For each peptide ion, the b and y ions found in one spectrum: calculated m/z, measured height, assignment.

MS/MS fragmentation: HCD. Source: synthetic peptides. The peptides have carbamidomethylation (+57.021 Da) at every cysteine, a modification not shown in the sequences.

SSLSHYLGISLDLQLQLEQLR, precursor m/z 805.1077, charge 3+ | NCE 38
175.071 3 b2
175.119 66 y1
288.203 22 y2
416.262 36 y3
512.246 31 b5
545.304 53 y4
637.325 4 b12^2
658.388 73 y5
675.310 57 b6
786.447 92 y6
788.394 38 b7
845.415 55 b8
899.531 100 y7
958.499 48 b9
1045.531 12 b10
1140.674 18 y9
1255.700 15 y10
1273.642 34 b12
1386.726 4 b13

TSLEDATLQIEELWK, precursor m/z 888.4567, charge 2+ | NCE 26
147.113 22 y1
189.087 22 b2
302.171 19 b3
333.192 37 y2
431.214 26 b4
446.276 21 y3
546.241 22 b5
575.319 30 y4
617.278 17 b6
704.361 47 y5
718.325 13 b7
737.875 3 y12^2
794.417 9 y13^2
817.445 58 y6
831.409 10 b8
945.504 88 y7
959.468 10 b9
1058.588 79 y8
1072.552 9 b10
1159.636 100 y9
1201.595 3 b11
1230.673 50 y10
1330.637 5 b12
1345.700 79 y11
1443.721 4 b13
1474.742 51 y12
1587.826 7 y13
1629.801 2 b14
1674.859 1 y14

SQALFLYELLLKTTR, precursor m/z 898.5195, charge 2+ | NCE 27
175.119 4 y1
216.098 37 b2
276.167 6 y2
287.135 85 b3
377.214 26 y3
400.219 33 b4
505.309 28 y4
547.287 27 b5
568.837 3 y9^2
618.393 27 y5
625.379 7 y10^2
660.372 15 b6
698.914 26 y11^2
731.477 27 y6
755.456 28 y12^2
790.974 43 y13^2
823.435 6 b7
844.561 26 y7
855.003 4 y14^2
952.477 10 b8
973.604 49 y8
1065.562 10 b9
1136.667 100 y9
1178.646 8 b10
1249.751 80 y10
1291.730 4 b11
1396.820 79 y11
1509.904 14 y12
1520.872 2 b13
1580.941 15 y13

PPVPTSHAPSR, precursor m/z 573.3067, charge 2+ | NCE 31
175.119 14 y1
195.113 17 b2
284.154 2 y5^2
294.181 49 b3
327.670 5 y6^2
358.690 2 b7^2
359.204 12 y3
378.193 3 y7^2
391.234 2 b4
394.208 2 b8^2
426.720 88 y8^2
430.241 12 y4
476.254 13 y9^2
486.251 1 b10^2
492.282 1 b5
524.780 33 y10^2
567.300 8 y5
579.314 4 b6
654.332 8 y6
716.373 8 b7
755.379 7 y7
787.410 5 b8
852.432 100 y8
951.501 15 y9
1048.553 18 y10

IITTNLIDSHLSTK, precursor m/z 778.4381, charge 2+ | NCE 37
147.113 30 y1
227.175 100 b2
328.223 30 b3
335.193 49 y3
448.277 32 y4
585.336 30 y5
672.367 67 y6
787.394 68 y7
900.479 95 y8
1013.563 31 y9
1127.605 34 y10
1228.653 23 y11
1329.701 44 y12

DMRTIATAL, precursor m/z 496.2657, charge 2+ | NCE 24
132.102 72 y1
203.139 57 y2
304.187 8 y3
375.224 4 y4
395.200 17 b7^2
430.718 17 b8^2
617.308 18 b5
688.345 39 b6
789.392 86 b7
860.429 100 b8

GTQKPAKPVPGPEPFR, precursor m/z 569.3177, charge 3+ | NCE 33
159.076 8 b2
175.119 14 y1
210.124 1 y3^2
287.135 5 b3
323.171 18 y5^2
351.682 2 y6^2
400.208 85 y7^2
404.737 6 b8^2
415.230 5 b4
419.240 16 y3
454.272 7 b9^2
498.269 2 y9^2
512.283 3 b5
548.283 4 y4
562.317 7 y10^2
583.320 5 b6
645.336 19 y5
646.362 31 y12^2
702.357 31 y6
710.409 10 y13^2
711.415 11 b7
774.438 2 y14^2
799.410 100 y7
898.478 5 y8
907.536 16 b9
995.531 19 y9

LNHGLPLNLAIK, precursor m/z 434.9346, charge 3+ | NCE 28
147.113 54 y1
228.134 14 b2
260.197 30 y2
316.679 78 b6^2
331.234 37 y3
384.753 86 y7^2
422.215 42 b4
430.243 17 b8^2
444.318 36 y4
535.299 99 b5
558.361 100 y5
632.352 22 b6
671.445 39 y6
768.498 22 y7

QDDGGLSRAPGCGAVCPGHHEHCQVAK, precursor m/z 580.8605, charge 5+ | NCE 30
147.113 7 y1
218.150 8 y2
244.093 4 b2
317.218 2 y3
433.872 8 y11^3
487.215 12 y12^3
504.738 2 y8^2
520.238 2 y13^3
573.267 9 y9^2
601.778 9 y10^2
605.308 3 y5
607.765 2 b12^2
636.275 13 b13^2
650.304 100 y11^2
671.794 20 b14^2
721.328 9 b15^2
730.320 47 y12^2
742.366 3 y6
772.349 16 y21^3
779.854 19 y13^2
815.372 6 y14^2
829.051 3 y23^3
829.380 6 b8
843.883 18 y15^2
871.409 6 y7
900.417 3 b9
1008.468 6 y8

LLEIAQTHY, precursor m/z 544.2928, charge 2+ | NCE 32
182.081 12 y1
227.175 75 b2
310.145 4 y5^2
319.140 63 y2
356.218 31 b3
366.687 2 y6^2
420.188 37 y3
469.302 2 b4
487.751 1 y8^2
548.246 16 y4
619.283 69 y5
732.367 50 y6
861.410 100 y7
974.494 21 y8